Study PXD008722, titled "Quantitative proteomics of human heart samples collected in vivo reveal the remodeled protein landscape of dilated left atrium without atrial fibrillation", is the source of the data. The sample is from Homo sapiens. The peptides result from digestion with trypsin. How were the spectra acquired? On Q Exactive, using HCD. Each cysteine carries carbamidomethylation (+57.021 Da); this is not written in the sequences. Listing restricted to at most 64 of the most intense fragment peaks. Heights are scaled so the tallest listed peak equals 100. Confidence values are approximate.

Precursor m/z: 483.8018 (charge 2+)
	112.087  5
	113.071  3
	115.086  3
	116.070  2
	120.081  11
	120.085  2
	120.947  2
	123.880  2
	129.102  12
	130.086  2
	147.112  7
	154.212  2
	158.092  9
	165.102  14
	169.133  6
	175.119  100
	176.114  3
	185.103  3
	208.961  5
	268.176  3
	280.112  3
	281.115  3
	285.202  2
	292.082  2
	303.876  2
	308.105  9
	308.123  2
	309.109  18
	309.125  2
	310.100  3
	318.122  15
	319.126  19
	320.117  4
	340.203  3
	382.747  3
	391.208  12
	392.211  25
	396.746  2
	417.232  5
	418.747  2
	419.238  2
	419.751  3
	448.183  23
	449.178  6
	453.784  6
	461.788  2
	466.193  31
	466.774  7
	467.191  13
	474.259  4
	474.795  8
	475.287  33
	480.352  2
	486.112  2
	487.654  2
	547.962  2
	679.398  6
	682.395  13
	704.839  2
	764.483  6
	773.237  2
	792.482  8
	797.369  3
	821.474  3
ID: KRVGTHIR [85%]; or another sequence or form [15%]
Modifications: none
Theoretical neutral mass: 965.5883 Da
Mass error: +0.8 ppm
Matched intensity: 39%
Bond coverage: 4 of 7
Peak assignments: 112.087 immonium R-NH3; 158.092 y1-NH3; 175.119 y1; 268.176 b2-NH3; 285.202 b2; 340.203 b6 2+; 396.746 b7 2+; 419.751 y7 2+; 474.795 parent-H2O 2+; 475.287 parent-NH3 2+; 679.398 b6; 682.395 y6; 764.483 a7; 792.482 b7; 821.474 y7-NH3